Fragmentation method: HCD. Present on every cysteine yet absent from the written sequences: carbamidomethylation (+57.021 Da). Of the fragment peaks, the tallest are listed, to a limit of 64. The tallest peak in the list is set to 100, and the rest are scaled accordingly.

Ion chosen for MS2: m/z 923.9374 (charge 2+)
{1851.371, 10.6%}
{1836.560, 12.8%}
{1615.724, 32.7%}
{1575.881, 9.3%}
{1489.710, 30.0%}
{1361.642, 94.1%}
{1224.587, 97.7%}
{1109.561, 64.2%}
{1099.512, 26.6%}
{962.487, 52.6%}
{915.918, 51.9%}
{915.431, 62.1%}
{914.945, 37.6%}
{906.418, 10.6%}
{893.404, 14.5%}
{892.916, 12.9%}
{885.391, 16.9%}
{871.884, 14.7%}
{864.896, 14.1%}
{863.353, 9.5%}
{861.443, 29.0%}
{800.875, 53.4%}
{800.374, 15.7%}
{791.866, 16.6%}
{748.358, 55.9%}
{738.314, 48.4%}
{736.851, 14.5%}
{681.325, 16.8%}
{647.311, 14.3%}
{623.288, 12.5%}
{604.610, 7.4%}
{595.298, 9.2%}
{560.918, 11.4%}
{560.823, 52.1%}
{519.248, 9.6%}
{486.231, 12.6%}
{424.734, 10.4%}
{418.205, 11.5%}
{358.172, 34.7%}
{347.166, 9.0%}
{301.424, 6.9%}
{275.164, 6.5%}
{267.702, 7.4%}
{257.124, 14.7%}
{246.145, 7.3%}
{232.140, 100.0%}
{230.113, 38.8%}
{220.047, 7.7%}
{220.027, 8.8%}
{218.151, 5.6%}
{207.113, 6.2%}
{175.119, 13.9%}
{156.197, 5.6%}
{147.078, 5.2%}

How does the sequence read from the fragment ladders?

The precursor has m/z 923.9374 and charge 2+, which gives a neutral mass of 1845.860 Da.

The y series goes from the C-terminus, and its starting value is water plus a proton (19.018):
y1 175.119: +156.101 = R
y2 232.140: +57.021 = G
y3 347.166: +115.026 = D
y4 418.205: +71.039 = A
y5 519.248: +101.043 = T
y6 647.311: +128.063 = Q
y7 748.358: +101.047 = T
y8 861.443: +113.085 = L/I
y9 962.487: +101.044 = T
y10 1109.561: +147.074 = F
y11 1224.587: +115.026 = D
y12 1361.642: +137.055 = H
y13 1489.710: +128.068 = Q
MH+ exceeds the last y ion by 357.16, corresponding to a stretch that the mass alone does not identify

The b-ion series, read from the N-terminus, with a start of 1.007 (one proton):
b2 230.113: +229.106 = a gap (could be Q + T, in either order)
b3 358.172: +128.059 = Q
b4 486.231: +128.059 = Q
b5 623.288: +137.057 = H
b6 738.314: +115.026 = D
b7 885.391: +147.077 = F
b9 1099.512: +214.121 = a gap (could be L/I + T, in either order)
b? 1615.724: +516.212 = a stretch that the mass alone does not identify
MH+ less water exceeds the last b ion by 213.13, corresponding to a gap (could be G + R, in either order)

Result: [229.106]QQHDFTLTQTADGR, incomplete where a mass is shown. Read L as L or I.

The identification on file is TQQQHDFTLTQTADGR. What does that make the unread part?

TQ accounts for the 229.106 gap (calc. 229.106).
The whole peptide comes to 1845.861 Da, against 1845.860 measured.

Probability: 99%
Ions assigned: 175.119 y1; 232.140 y2; 347.166 y3; 418.205 y4; 519.248 y5; 647.311 y6; 748.358 y7; 861.443 y8; 962.487 y9; 1109.561 y10; 1224.587 y11; 1361.642 y12; 681.325 y12++; 1489.710 y13; 230.113 b2; 358.172 b3; 486.231 b4; 623.288 b5; 738.314 b6; 885.391 b7; 1099.512 b9; 1615.724 b14; 736.851 y13-NH3++; 800.374 y14-H2O++; 800.875 y14-NH3++; 864.896 y15-NH3++; 595.298 a5; 914.945 precursor-H2O++; 915.431 precursor-NH3++; 257.124 int(QQ)